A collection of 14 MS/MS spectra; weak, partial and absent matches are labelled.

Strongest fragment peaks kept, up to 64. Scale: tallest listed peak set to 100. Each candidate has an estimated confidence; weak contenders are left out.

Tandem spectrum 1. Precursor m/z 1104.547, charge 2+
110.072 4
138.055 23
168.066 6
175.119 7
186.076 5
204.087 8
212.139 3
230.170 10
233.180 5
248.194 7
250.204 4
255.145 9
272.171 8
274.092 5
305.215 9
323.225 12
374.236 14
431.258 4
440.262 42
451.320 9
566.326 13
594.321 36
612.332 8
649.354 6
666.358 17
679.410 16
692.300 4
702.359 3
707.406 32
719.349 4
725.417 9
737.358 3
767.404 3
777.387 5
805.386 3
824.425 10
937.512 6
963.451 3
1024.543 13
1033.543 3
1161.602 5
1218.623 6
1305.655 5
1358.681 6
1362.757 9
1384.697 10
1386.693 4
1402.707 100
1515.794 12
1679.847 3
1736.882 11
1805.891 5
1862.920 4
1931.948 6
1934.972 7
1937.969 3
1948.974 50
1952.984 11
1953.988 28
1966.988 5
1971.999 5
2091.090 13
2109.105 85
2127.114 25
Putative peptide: (tmtpro)-S(ph)GYIPSGHSLGTPEPAPR isolated at M+1 (99%)
Mods: a TMTpro tag on the N-terminus and phosphorylation on S1; Theoretical neutral mass: 2206.0744 Da; Explained intensity: 44%
Identified fragments: 110.072 (imm H), 175.119 (y1), 255.145 (y2-NH3), 272.171 (y2), 305.215 (intact tag), 431.258 (b2-H3PO4), 440.262 (y4), 594.321 (b3-H3PO4), 666.358 (y6), 692.300 (b3), 707.406 (b4-H3PO4), 767.404 (y7), 777.387 (a4), 805.386 (b4), 824.425 (y8), 937.512 (y9), 1024.543 (y10), 1161.602 (y11), 1218.623 (y12), 1305.655 (y13), 1384.697 (y14-H2O), 1402.707 (y14), 1515.794 (y15)

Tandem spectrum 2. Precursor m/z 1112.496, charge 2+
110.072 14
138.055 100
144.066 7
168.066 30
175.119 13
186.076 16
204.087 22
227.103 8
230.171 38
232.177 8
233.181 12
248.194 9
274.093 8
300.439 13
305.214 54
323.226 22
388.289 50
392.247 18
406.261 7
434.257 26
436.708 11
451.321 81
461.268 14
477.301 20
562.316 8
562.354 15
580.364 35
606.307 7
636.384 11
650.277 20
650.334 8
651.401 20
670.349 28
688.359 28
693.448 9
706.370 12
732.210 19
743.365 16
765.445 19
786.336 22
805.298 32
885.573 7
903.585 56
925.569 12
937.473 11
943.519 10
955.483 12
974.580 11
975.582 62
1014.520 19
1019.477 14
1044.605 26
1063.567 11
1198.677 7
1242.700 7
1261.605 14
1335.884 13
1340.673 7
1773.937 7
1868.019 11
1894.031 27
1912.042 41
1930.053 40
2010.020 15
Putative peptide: (tmtpro)-SS(ph)TGS(ph)PTS(ph)PLNAEK(tmtpro) (75%); else (tmtpro)-SST(ph)GS(ph)PTS(ph)PLNAEK(tmtpro) (20%)
The site of the modification is ambiguous.
Identified fragments (first sequence): 305.214 (intact tag), 392.247 (b1), 451.321 (y1), 461.268 (b2-H3PO4), 562.316 (b3-H3PO4), 562.354 (y2-H2O), 580.364 (y2), 651.401 (y3), 765.445 (y4), 786.336 (b5-H3PO4), 975.582 (y6), 1044.605 (y7-H3PO4), 1242.700 (y9-H3PO4), 1340.673 (y9)

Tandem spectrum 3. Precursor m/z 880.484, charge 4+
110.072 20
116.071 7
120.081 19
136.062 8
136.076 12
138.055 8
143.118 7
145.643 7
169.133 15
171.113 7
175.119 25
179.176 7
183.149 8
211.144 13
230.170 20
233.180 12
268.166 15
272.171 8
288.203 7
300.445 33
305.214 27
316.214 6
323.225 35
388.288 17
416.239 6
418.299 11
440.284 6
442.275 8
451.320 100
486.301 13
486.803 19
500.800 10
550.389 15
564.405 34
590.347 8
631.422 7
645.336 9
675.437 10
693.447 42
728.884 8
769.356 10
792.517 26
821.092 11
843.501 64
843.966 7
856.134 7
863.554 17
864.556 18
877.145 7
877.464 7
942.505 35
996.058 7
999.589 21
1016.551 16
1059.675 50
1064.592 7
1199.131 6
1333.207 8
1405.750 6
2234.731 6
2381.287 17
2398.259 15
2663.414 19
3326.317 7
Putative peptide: (tmtpro)-LGRPDGVPM(ox)PDK(tmtpro)YS(ph)LEPVAVELK(tmtpro) (70%); else (tmtpro)-LGRPDGVPM(ox)PDK(tmtpro)Y(ph)SLEPVAVELK(tmtpro) (15%)
The site of the modification is ambiguous.
Identified fragments (first sequence): 136.076 (imm Y), 268.166 (int. PVA), 305.214 (intact tag), 316.214 (b3²⁺), 418.299 (b1), 451.320 (y1), 564.405 (y2), 631.422 (b3), 675.437 (y3-H2O), 693.447 (y3), 792.517 (y4), 843.501 (b5), 863.554 (y5), 864.556 (y5 iso1), 999.589 (b7), 1059.675 (y7), 2663.414 (b19-CH4SO)

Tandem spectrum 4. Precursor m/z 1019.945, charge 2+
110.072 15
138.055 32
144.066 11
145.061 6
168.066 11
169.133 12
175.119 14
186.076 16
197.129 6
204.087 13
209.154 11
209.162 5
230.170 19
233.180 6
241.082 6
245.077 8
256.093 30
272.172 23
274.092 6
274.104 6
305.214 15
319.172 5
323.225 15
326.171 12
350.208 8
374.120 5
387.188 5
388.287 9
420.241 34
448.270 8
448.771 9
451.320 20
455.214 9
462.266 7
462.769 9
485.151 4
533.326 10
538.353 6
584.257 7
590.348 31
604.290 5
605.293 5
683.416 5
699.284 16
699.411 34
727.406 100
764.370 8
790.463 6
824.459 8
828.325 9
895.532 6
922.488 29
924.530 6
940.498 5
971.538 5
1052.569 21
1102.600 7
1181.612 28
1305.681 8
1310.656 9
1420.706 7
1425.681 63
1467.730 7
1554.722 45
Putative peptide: (tmtpro)-DLGHPVEEEDELES(ph)G (99%)
Mods: a TMTpro tag on the N-terminus and phosphorylation on S14; Theoretical neutral mass: 2037.8741 Da; Explained intensity: 55%; Specificity: one end was not made by the enzyme
Identified fragments: 110.072 (imm H), 145.061 (y2-H3PO4), 169.133 (int. PV-CO), 197.129 (int. PV), 245.077 (int. ED), 274.104 (y3-H3PO4), 305.214 (intact tag), 326.171 (int. PVE), 374.120 (int. EED), 387.188 (y4-H3PO4), 420.241 (b1), 455.214 (int. PVEE), 533.326 (b2), 584.257 (int. PVEEE), 590.348 (b3), 699.284 (int. PVEEED), 699.411 (a4), 727.406 (b4), 824.459 (b5), 1052.569 (b7), 1181.612 (b8), 1310.656 (b9), 1425.681 (b10), 1554.722 (b11)

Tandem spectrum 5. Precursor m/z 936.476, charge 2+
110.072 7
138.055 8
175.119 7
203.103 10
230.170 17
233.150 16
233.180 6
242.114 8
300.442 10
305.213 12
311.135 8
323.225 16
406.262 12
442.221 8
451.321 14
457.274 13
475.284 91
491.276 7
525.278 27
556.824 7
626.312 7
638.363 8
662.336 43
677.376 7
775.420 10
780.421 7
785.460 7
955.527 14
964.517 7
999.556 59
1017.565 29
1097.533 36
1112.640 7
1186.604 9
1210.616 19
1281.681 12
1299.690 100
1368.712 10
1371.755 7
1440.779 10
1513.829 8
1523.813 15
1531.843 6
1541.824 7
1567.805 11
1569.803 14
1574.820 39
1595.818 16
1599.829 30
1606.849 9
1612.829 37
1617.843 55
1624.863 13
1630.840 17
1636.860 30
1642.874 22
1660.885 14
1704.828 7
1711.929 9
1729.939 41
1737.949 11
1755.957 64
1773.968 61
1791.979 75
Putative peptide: (tmtpro)-TS(ph)PGRVDLPGSSTTL (99%)
Mods: a TMTpro tag on the N-terminus and phosphorylation on S2; Theoretical neutral mass: 1870.9362 Da; Explained intensity: 40%; Specificity: one end was not made by the enzyme
Identified fragments: 233.150 (y2), 242.114 (int. PGS), 305.213 (intact tag), 406.262 (b1), 475.284 (b2-H3PO4), 525.278 (int. PGRVD), 556.824 (b8-H3PO4²⁺), 638.363 (int. PGRVDL), 662.336 (y7), 677.376 (b11-H3PO4²⁺), 775.420 (y8), 785.460 (b5-H3PO4), 999.556 (b7-H3PO4), 1097.533 (b7), 1112.640 (b8-H3PO4), 1210.616 (b8), 1281.681 (y13-H2O), 1299.690 (y13), 1368.712 (y14-H3PO4), 1440.779 (b12-H3PO4), 1541.824 (b13-H3PO4), 1642.874 (b14-H3PO4)

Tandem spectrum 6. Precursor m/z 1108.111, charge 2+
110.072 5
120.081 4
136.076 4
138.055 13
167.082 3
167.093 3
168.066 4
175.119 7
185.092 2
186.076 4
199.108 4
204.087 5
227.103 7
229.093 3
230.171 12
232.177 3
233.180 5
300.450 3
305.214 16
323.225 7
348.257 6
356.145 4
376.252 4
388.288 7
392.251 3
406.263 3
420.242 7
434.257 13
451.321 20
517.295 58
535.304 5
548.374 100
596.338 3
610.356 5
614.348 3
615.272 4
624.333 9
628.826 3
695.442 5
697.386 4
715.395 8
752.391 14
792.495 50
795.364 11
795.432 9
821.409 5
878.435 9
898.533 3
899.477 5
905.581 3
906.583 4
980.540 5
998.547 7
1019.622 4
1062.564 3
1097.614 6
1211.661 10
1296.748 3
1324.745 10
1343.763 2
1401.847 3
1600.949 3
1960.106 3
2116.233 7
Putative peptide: (tmtpro)-ET(ph)PTPSVVNLPFPK(tmtpro) isolated at M+1 (90%); else (tmtpro)-ETPT(ph)PSVVNLPFPK(tmtpro) isolated at M+1 (10%)
The site of the modification is ambiguous.
Mods: a TMTpro tag on the N-terminus, phosphorylation on T2 and a TMTpro tag on K14; Theoretical neutral mass: 2213.1994 Da; Explained intensity: 64%
Identified fragments (first sequence): 120.081 (imm F), 167.082 (int. PS-H2O), 185.092 (int. PS), 199.108 (int. PT), 305.214 (intact tag), 406.263 (a1), 434.257 (b1), 451.321 (y1), 517.295 (b2-H3PO4), 548.374 (y2), 610.356 (int. PSVVNL), 614.348 (b3-H3PO4), 615.272 (b2), 695.442 (y3), 715.395 (b4-H3PO4), 792.495 (y4), 795.364 (b4-H2O), 899.477 (b6-H3PO4), 905.581 (y5), 906.583 (y5 iso1), 998.547 (b7-H3PO4), 1019.622 (y6), 1097.614 (b8-H3PO4), 1211.661 (b9-H3PO4), 1324.745 (b10-H3PO4), 1401.847 (y10)

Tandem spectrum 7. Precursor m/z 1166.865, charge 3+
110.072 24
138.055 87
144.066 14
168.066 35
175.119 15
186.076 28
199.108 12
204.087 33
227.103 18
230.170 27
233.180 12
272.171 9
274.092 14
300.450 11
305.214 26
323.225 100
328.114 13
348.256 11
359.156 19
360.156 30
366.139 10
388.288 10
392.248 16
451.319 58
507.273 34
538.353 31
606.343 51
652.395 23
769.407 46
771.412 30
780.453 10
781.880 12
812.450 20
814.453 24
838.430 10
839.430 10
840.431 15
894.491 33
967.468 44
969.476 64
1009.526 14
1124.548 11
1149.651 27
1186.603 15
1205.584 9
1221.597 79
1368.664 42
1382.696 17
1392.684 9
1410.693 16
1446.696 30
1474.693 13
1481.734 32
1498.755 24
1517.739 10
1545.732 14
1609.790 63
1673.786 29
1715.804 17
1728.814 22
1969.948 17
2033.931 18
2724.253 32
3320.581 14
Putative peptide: (tmtpro)-M(ox)GQAGS(ph)TISN(deam)SHAQPFDFPDDNQNSK(tmtpro) (75%); else (tmtpro)-M(ox)GQ(deam)AGS(ph)TISNSHAQPFDFPDDNQNSK(tmtpro) (10%)
Identified fragments (first sequence): 110.072 (imm H), 305.214 (intact tag), 328.114 (int. PDD), 360.156 (int. PFD), 451.319 (y1), 538.353 (y2), 652.395 (y3), 780.453 (y4), 894.491 (y5), 1009.526 (y6), 1124.548 (y7), 1221.597 (y8), 1368.664 (y9), 1446.696 (y24-H3PO4²⁺), 1474.693 (b12-H3PO4), 1545.732 (b13-H3PO4), 1673.786 (b14-H3PO4)

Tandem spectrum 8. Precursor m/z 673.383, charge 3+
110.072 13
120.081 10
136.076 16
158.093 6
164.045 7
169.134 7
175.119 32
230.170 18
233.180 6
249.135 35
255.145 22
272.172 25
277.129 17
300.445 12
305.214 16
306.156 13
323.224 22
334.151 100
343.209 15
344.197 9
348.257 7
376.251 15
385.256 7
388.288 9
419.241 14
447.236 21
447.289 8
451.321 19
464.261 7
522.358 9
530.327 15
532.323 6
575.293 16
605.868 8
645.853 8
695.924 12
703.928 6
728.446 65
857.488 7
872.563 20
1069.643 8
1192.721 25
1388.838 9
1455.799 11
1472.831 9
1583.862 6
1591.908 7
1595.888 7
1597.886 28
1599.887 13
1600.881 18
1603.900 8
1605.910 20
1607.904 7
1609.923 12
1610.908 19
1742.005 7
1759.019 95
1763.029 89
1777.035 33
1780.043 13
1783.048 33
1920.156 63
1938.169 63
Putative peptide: (tmtpro)-AAT(ph)TK(tmtpro)EPVFIPR (98%)
Mods: a TMTpro tag on the N-terminus, phosphorylation on T3 and a TMTpro tag on K5; Theoretical neutral mass: 2017.1259 Da; Explained intensity: 24%
Identified fragments: 120.081 (imm F), 158.093 (y1-NH3), 175.119 (y1), 255.145 (y2-NH3), 272.172 (y2), 305.214 (intact tag), 344.197 (int. PVF), 348.257 (a1), 376.251 (b1), 385.256 (y3), 447.289 (b2), 530.327 (b3-H3PO4), 532.323 (y4), 645.853 (b6²⁺), 695.924 (y9²⁺), 728.446 (y6), 857.488 (y7), 1192.721 (b6-H3PO4), 1388.838 (b8-H3PO4)

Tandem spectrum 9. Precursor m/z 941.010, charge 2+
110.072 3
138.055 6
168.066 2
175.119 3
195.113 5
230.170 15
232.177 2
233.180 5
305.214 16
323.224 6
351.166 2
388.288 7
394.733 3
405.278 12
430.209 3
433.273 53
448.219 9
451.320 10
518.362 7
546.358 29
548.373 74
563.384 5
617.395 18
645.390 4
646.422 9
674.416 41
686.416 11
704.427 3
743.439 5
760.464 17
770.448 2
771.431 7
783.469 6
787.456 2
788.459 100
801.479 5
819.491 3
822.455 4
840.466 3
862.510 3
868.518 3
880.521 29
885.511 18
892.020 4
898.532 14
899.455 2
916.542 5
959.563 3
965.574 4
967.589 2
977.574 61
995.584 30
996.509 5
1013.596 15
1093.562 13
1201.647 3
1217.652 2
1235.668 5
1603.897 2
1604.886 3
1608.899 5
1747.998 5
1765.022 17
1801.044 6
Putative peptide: (tmtpro)-QLQNPPPSS(ph)PK(tmtpro) (95%)
Mods: a TMTpro tag on the N-terminus, phosphorylation on S9 and a TMTpro tag on K11; Theoretical neutral mass: 1880.0054 Da; Explained intensity: 64%; Specificity: one end was not made by the enzyme
Identified fragments: 195.113 (int. PP), 305.214 (intact tag), 405.278 (a1), 433.273 (b1), 451.320 (y1), 518.362 (a2), 546.358 (b2), 548.373 (y2), 617.395 (y3-H3PO4), 646.422 (a3), 674.416 (b3), 704.427 (y4-H3PO4), 760.464 (a4), 770.448 (b4-H2O), 771.431 (b4-NH3), 788.459 (b4), 801.479 (y5-H3PO4), 885.511 (b5), 892.020 (prec-H3PO4²⁺), 898.532 (y6-H3PO4), 899.455 (y5), 995.584 (y7-H3PO4), 996.509 (y6), 1093.562 (y7), 1235.668 (b9-H3PO4)

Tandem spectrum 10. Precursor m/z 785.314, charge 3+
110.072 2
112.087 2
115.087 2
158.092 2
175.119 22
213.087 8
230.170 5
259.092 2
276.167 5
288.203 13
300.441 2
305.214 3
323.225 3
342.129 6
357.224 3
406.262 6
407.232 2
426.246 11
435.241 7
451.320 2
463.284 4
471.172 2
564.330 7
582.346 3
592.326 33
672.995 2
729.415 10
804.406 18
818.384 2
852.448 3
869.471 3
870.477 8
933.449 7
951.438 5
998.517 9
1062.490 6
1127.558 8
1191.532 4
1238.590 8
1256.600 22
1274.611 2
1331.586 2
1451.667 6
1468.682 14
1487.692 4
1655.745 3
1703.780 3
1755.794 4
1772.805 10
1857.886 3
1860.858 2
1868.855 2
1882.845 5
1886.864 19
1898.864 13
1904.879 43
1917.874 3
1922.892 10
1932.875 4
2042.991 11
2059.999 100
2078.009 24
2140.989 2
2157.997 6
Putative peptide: (tmtpro)-TGEPDEEEGT(ph)FRS(ph)S(ph)IR (95%)
Mods: a TMTpro tag on the N-terminus, phosphorylation on T10, phosphorylation on S13 and phosphorylation on S14; Theoretical neutral mass: 2352.9238 Da; Explained intensity: 25%
Identified fragments: 112.087 (imm R-NH3), 158.092 (y1-NH3), 175.119 (y1), 288.203 (y2), 305.214 (intact tag), 342.129 (int. EPD), 357.224 (y3-H3PO4), 406.262 (b1), 463.284 (b2), 471.172 (int. FRS(ph)), 564.330 (a3), 592.326 (b3), 804.406 (b5), 933.449 (b6), 1062.490 (b7), 1191.532 (b8), 1331.586 (b10-H3PO4)

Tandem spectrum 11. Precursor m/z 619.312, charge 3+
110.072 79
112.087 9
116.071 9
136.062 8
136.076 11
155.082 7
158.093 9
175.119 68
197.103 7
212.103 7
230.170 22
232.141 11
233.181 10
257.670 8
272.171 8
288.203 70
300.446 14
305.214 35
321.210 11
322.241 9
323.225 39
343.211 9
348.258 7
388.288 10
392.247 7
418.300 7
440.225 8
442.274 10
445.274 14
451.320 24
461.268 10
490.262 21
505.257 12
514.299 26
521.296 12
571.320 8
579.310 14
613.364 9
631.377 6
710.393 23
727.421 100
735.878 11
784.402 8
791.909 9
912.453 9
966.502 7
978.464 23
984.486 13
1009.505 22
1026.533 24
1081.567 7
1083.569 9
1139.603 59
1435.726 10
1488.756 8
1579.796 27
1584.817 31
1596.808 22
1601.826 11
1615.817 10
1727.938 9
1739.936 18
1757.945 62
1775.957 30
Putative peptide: (tmtpro)-SS(ph)LGTPSDGRPELR (85%); else (tmtpro)-SSLGT(ph)PSDGRPELR (10%)
The site of the modification is ambiguous.
Mods: a TMTpro tag on the N-terminus and phosphorylation on S2; Theoretical neutral mass: 1854.9161 Da; Explained intensity: 37%; Specificity: one end was not made by the enzyme
Identified fragments (first sequence): 112.087 (imm R-NH3), 158.093 (y1-NH3), 175.119 (y1), 288.203 (y2), 305.214 (intact tag), 392.247 (b1), 440.225 (int. GRPE), 461.268 (b2-H3PO4), 505.257 (y9-NH3²⁺), 514.299 (y4), 631.377 (b4-H3PO4), 710.393 (y6-NH3), 727.421 (y6), 735.878 (b12-H3PO4²⁺), 912.453 (y8-NH3), 1009.505 (y9-NH3), 1026.533 (y9)

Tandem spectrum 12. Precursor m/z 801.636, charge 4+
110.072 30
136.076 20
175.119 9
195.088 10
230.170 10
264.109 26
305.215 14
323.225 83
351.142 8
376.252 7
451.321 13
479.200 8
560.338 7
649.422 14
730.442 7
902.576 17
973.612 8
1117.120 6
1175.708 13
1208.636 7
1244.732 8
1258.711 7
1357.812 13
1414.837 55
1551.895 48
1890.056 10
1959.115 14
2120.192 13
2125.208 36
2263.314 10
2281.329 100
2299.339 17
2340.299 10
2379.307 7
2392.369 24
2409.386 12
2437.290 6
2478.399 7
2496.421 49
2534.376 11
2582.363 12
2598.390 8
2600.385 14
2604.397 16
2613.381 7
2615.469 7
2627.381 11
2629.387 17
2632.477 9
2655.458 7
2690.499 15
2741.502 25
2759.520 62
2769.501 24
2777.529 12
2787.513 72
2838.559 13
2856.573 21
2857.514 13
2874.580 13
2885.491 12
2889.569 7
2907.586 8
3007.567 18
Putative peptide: [+304.2071]-C[+45.9877]PSGHS[+79.9663]QPSLQHGLS[+79.9663]TTAPRPTK[+304.2071] isolated at M+2 (45%); else [+304.2071]-C[+45.9877]PS[+79.9663]GHSQPSLQHGLS[+79.9663]TTAPRPTK[+304.2071] isolated at M+2 (35%); else [+304.2071]-C[+45.9877]PSGHSQPS[+79.9663]LQHGLS[+79.9663]TTAPRPTK[+304.2071] isolated at M+2 (5%)
The site of the modification is ambiguous.
Identified fragments (first sequence): 110.072 (imm H), 305.215 (intact tag), 451.321 (y1), 649.422 (y3), 902.576 (y5), 973.612 (y6), 1175.708 (y8), 1244.732 (y9-H3PO4), 1357.812 (y10-H3PO4), 1414.837 (y11-H3PO4), 1551.895 (y12-H3PO4)

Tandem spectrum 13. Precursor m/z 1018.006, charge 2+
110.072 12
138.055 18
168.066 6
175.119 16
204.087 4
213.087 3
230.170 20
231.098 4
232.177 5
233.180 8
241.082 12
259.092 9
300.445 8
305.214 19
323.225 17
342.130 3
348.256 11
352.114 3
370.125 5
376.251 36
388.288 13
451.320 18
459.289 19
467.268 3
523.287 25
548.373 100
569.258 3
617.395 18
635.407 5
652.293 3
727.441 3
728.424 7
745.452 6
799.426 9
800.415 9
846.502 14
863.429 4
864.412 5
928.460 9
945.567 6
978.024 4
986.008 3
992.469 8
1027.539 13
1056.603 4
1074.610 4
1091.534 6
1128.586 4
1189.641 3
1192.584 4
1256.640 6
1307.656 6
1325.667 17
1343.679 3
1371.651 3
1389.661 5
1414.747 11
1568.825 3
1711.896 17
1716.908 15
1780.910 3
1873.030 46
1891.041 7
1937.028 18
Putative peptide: (tmtpro)-AM(ox)PQDQ(deam)VT(ph)QSPK(tmtpro) (90%)
Mods: a TMTpro tag on the N-terminus, oxidation on M2, deamidation on Q6, phosphorylation on T8 and a TMTpro tag on K12; Theoretical neutral mass: 2033.9990 Da; Explained intensity: 49%
Identified fragments: 305.214 (intact tag), 348.256 (a1), 376.251 (b1), 451.320 (y1), 459.289 (b2-CH4SO), 523.287 (b2), 548.373 (y2), 569.258 (int. PQDQ(deam)V), 617.395 (y3-H2O), 635.407 (y3), 745.452 (y4-H2O), 799.426 (b5-CH4SO), 846.502 (y5-H3PO4), 863.429 (b5), 945.567 (y6-H3PO4), 986.008 (prec-CH4SO²⁺), 992.469 (b6), 1027.539 (b7-CH4SO), 1074.610 (y7-H3PO4), 1091.534 (b7), 1189.641 (y8-H3PO4), 1389.661 (b10-H3PO4), 1414.747 (y10-H3PO4)

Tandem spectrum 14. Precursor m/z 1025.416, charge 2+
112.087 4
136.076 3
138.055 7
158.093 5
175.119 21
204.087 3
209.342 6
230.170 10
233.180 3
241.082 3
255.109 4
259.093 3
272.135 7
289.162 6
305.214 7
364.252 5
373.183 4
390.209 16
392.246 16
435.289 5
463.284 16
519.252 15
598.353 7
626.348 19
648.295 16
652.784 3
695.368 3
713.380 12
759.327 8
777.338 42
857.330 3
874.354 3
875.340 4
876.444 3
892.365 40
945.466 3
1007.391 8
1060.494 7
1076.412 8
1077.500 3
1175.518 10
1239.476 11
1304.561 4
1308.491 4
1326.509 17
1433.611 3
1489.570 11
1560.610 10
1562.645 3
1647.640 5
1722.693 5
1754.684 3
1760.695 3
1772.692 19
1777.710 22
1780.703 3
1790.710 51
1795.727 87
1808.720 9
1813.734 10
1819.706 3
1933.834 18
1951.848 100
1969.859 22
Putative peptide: (tmtpro)-SAYSYS(ph)DDEEETNR (99%)
Mods: a TMTpro tag on the N-terminus and phosphorylation on S6; Theoretical neutral mass: 2048.8173 Da; Explained intensity: 49%; Specificity: one end was not made by the enzyme
Identified fragments: 112.087 (imm R-NH3), 136.076 (imm Y), 158.093 (y1-NH3), 175.119 (y1), 241.082 (int. EE-H2O), 259.093 (int. EE), 272.135 (y2-NH3), 289.162 (y2), 305.214 (intact tag), 364.252 (a1), 373.183 (y3-NH3), 390.209 (y3), 392.246 (b1), 435.289 (a2), 463.284 (b2), 519.252 (y4), 598.353 (a3), 626.348 (b3), 648.295 (y5), 695.368 (b4-H2O), 713.380 (b4), 759.327 (y6-H2O), 777.338 (y6), 874.354 (y7-H2O), 875.340 (y7-NH3), 876.444 (b5), 892.365 (y7), 945.466 (b6-H3PO4), 1007.391 (y8), 1060.494 (b7-H3PO4), 1076.412 (y9-H3PO4), 1175.518 (b8-H3PO4), 1239.476 (y10-H3PO4), 1304.561 (b9-H3PO4), 1326.509 (y11-H3PO4), 1433.611 (b10-H3PO4), 1489.570 (y12-H3PO4), 1560.610 (y13-H3PO4), 1562.645 (b11-H3PO4)

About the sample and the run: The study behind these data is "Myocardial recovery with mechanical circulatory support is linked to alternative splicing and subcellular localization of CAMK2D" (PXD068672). Taxonomy: Homo sapiens. The study looks for molecular signatures of myocardial recovery after left ventricular assist device (LVAD) support in heart failure. Paired pre- and post-LVAD left ventricular samples from responders and non-responders, plus non-failing control hearts, were profiled by TMTpro quantitative proteomics and phosphoproteomics. Proteins were digested with trypsin. The instrument in this experiment was Q Exactive HF-X. Multiply charged fragments may be listed at their singly charged m/z, since the data were charge-deconvoluted.